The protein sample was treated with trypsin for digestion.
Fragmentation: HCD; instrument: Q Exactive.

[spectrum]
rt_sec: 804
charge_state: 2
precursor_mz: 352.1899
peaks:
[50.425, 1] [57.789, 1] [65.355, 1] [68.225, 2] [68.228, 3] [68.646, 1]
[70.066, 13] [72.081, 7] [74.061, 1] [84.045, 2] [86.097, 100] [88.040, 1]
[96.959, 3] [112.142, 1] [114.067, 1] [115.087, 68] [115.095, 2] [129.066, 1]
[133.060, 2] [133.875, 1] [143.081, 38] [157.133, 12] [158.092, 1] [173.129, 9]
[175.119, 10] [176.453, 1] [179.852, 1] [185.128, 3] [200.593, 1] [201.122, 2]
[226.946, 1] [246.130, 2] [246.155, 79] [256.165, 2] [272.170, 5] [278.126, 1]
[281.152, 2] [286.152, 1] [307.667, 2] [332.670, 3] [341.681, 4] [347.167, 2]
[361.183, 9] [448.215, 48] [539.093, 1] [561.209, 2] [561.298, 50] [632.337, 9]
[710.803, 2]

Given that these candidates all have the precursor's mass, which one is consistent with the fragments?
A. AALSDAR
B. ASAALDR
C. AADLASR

Option A: AALSDAR. b and y ions with a match: 9 for A, 2 for B and 5 for C.

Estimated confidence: confident, 99%
Annotated peaks: 175.119 y1, 246.155 y2, 361.183 y3, 448.215 y4, 561.298 y5, 281.152 y5++, 632.337 y6, 143.081 b2, 256.165 b3, 158.092 y1-NH3, 307.667 y6-H2O++, 115.087 a2, 157.133 int. AL-CO, 173.129 int. LS-CO, 185.128 int. AL, 201.122 int. LS, 86.097 imm(L/I), 88.040 imm(D)